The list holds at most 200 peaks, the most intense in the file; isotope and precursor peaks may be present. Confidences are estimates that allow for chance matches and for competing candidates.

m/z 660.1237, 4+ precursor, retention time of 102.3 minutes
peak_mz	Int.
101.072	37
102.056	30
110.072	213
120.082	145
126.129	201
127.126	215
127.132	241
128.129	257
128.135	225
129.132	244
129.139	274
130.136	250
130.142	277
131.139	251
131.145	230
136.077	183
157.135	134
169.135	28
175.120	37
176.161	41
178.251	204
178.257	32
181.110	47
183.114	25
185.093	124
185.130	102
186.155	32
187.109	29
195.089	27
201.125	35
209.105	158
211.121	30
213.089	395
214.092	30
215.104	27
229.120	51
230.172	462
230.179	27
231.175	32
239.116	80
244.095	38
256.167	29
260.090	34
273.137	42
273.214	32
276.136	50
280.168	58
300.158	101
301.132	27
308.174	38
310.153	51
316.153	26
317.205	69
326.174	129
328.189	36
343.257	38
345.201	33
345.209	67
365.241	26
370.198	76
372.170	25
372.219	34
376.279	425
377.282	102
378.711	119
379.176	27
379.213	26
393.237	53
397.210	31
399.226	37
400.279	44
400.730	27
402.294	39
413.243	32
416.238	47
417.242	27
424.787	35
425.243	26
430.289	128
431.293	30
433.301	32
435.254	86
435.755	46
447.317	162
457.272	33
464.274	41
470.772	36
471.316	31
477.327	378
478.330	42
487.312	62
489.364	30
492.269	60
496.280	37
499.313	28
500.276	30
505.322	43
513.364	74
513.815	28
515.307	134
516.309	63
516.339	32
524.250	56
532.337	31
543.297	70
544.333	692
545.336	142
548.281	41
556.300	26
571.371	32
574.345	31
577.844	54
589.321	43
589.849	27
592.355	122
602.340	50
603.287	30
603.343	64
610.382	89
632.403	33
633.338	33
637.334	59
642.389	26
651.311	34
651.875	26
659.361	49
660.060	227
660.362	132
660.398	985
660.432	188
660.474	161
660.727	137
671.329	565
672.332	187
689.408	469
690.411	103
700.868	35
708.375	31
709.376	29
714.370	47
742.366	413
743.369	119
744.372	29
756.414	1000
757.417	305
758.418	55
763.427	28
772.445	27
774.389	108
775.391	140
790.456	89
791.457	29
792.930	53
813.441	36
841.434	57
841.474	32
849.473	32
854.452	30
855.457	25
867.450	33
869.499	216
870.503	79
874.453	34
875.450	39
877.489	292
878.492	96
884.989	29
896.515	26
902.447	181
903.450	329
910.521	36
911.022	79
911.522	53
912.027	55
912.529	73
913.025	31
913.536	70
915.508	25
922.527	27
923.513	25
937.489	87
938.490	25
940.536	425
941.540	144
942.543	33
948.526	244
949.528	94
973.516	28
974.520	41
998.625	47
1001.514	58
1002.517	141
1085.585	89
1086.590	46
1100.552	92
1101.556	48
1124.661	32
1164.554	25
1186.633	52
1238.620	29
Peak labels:
y_1	376.279
y_2	477.327
y_3	592.355
y_4	689.408
y_4++	345.209
y_5	790.456
y_6	877.489
y_7	948.526
y_8	1085.585
y_8++	543.297
y_9	1186.633
y_11++	700.868
y_13++	792.930
y_14++	849.473
y_15++	884.989
b_1	317.205
b_2	430.289
b_3	544.333
b_5	756.414
b_6	869.499
b_7	940.536
b_9	1124.661
y_3-H2O	574.345
y_5-H2O	772.445
b_7-H2O	922.527
b_7-NH3	923.513
b_16-H2O++	915.508
a_2	402.294
a_3	516.339
internal LA-CO	157.135
internal HA-CO	181.110
internal VT-H2O	183.114
internal PD-CO	185.093
internal LA	185.130
internal DV-CO	187.109
internal VT	201.125
internal HA	209.105
internal TH-CO	211.121
internal PD	213.089
internal DV	215.104
internal DL	229.120
internal TH	239.116
internal AIA	256.167
internal DLA	300.158
internal THA	310.153
internal DVT	316.153
internal PDL	326.174
internal IDV	328.189
internal PDLA	397.210
internal AIDV	399.226
internal DLAI	413.243
immonium H	110.072
cleaved tag	230.172
reporter	126.129
reporter	127.126
reporter	127.132
reporter	128.129
reporter	128.135
reporter	129.132
reporter	129.139
reporter	130.136
reporter	130.142
reporter	131.139
reporter	131.145
internal PD isotope	214.092
cleaved tag isotope	231.175
y_1 isotope	377.282
b_2 isotope	431.293
y_2 isotope	478.330
b_3 isotope	545.336
y_4 isotope	690.411
b_5 isotope	757.417
b_5 2nd isotope	758.418
y_5 isotope	791.457
b_6 isotope	870.503
y_6 isotope	878.492
b_7 isotope	941.540
b_7 2nd isotope	942.543
y_7 isotope	949.528
y_8 isotope	1086.590
Proposed sequence: (+229.16)-SLNPDLAIAIDVTHASTPDTK(+229.16), probability 99%
Modifications: a TMT 6/10/11-plex tag on the N-terminus and a TMT 6/10/11-plex tag on K21
Theoretical neutral mass: 2636.4427 Da
Precursor mass error: +8.7 ppm
Share of listed intensity explained: 56%
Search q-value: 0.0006
Source protein: Peptidase M42 family protein (Dhaf_2768, B8FX73)
Position in protein: 224-244
Taxon: Desulfitobacterium hafniense
Residues whose order the peaks leave open: P4-D5, D11-V12

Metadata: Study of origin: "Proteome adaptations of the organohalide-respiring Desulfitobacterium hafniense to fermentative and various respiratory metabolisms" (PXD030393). The sample material stems from Desulfitobacterium hafniense DCB-2. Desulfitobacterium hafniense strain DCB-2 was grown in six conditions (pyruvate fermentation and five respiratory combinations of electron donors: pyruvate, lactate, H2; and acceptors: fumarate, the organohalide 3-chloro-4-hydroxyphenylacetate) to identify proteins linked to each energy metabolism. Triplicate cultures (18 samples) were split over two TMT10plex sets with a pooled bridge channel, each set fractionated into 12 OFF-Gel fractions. Recorded for this sample: strain: DCB-2; material: cells; extract: OFF-Gel peptide fraction; fraction: 01. Peptides were generated by digestion with trypsin. Spectra were acquired by HCD fragmentation; the instrument was Orbitrap Fusion Lumos.